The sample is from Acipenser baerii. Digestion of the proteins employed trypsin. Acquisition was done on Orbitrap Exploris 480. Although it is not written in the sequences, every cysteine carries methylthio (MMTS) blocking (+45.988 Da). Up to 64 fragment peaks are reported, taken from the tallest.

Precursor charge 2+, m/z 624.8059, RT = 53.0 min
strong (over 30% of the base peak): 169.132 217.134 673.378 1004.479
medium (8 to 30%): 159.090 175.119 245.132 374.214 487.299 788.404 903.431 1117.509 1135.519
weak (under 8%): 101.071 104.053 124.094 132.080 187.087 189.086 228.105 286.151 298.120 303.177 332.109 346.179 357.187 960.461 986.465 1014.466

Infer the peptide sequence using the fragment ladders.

The precursor is at m/z 624.8059, its charge is 2+, and its neutral mass is 1247.597 Da.

Stepping through the y ions from the C-terminus, beginning from water plus a proton (19.018):
y1 175.119: +156.101 = R
y2 303.177: +128.058 = Q
y3 374.214: +71.037 = A
y4 487.299: +113.085 = L/I
y5 673.378: +186.079 = W
y6 788.404: +115.026 = D
y7 903.431: +115.027 = D
y8 1004.479: +101.048 = T
y9 1135.519: +131.040 = M
Last y ion to whole peptide (MH+): 113.09 = L/I

b ladder from the N-terminus, baseline proton = 1.007:
b2 245.132: +244.125 = a mass that would fit F + P, or L/I + M
b3 346.179: +101.047 = T

For the matched peptide, LMTDDWLAQR, the calculated mass is 1247.597 Da. The ladders do not distinguish L from I.

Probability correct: 99%
Annotation: y1 (175.119) | y2 (303.177) | y3 (374.214) | y4 (487.299) | y5 (673.378) | y6 (788.404) | y7 (903.431) | y8 (1004.479) | y9 (1135.519) | b2 (245.132) | b3 (346.179) | y2-NH3 (286.151) | y3-NH3 (357.187) | y8-H2O (986.465) | y9-H2O (1117.509) | a2 (217.134) | internal-TDD (332.109) | Q immonium (101.071) | M immonium (104.053) | W immonium (159.090)